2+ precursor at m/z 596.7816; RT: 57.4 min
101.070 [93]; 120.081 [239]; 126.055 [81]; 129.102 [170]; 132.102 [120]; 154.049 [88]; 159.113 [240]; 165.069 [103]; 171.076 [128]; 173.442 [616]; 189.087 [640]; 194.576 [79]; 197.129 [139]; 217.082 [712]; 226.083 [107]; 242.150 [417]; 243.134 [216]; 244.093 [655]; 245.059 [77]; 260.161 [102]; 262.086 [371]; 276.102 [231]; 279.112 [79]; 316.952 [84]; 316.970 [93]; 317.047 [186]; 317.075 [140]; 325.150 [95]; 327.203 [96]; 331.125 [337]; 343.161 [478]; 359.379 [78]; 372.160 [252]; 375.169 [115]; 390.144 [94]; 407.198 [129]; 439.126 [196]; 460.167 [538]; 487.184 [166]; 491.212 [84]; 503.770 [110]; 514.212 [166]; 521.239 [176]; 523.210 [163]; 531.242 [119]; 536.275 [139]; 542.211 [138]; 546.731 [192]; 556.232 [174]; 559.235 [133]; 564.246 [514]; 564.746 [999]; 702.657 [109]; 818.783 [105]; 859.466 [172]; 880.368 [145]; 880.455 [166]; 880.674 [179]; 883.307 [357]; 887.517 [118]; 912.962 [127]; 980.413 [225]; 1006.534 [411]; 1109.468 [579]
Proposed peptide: SENEVLNM(+15.99)QL [99%]
Formula: C48H81N13O20S | Precursor error: +3.8 ppm | Backbone bonds with an ion: 8 of 9 | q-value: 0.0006 | Protein match: GTPase-activating protein and VPS9 domain-containing protein 1 (GAPVD1, Q14C86) | Position in protein: 531-540 | Neutral mass: 1191.549 Da | Order not fixed by the main ion series: S1-E2
Ions assigned: 101.070 imm. Q | 132.102 y(1) | 189.087 a(2) | 217.082 b(2) | 242.150 y(2)-H2O | 243.134 y(2)-NH3 | 260.161 y(2) | 325.150 internal NEV-H2O | 327.203 internal VLN | 331.125 b(3) | 343.161 internal NEV | 375.169 internal LNM(+15.99) | 390.144 internal NM(+15.99)Q | 407.198 y(3) | 460.167 b(4) | 521.239 y(4) | 531.242 a(5) | 542.211 b(5)-NH3 | 559.235 b(5)

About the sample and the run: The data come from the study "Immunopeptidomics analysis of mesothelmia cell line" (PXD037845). Sampled organism(s): Homo sapiens. No enzymatic digestion preceded the measurement of these peptides. Acquisition instrument: Orbitrap Fusion.